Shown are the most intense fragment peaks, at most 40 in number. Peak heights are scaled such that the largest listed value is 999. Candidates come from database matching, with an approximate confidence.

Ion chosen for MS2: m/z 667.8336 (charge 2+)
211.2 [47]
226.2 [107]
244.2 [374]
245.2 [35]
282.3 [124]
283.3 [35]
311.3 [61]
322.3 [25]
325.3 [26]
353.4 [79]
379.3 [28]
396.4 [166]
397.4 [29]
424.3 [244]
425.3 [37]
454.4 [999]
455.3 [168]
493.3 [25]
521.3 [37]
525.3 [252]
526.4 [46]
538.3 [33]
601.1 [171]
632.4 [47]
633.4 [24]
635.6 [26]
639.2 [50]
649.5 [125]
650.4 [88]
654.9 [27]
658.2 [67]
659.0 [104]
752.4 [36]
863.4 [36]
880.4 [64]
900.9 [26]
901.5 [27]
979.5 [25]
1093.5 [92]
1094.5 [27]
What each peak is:
* 538.3 = y4
* 639.2 = y5
* 752.4 = y6
* 880.4 = y7
* 979.5 = y8
* 1093.5 = y9
* 521.3 = y4-NH3
* 863.4 = y7-NH3
* 659.0 = p-H2O 2+
* 1094.5 = y9 isotope
Peptide: IQNVQLTDEM(+15.99)K (prob. 0.90)
Calculated monoisotopic mass: 1333.6548 Da
Mass error: -1.6 ppm
Bond coverage: 6 of 10
Observed mass: 1333.653 Da

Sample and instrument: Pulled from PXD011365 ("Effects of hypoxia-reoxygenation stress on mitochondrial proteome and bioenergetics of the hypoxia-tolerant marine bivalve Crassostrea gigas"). Origin (species): Magallana gigas. Sample details: material: gill mitochondria; extract: phosphoprotein-enriched mitochondrial proteins. The protease here was trypsin. Fragment masses are of low resolution, good to about 0.5 m/z.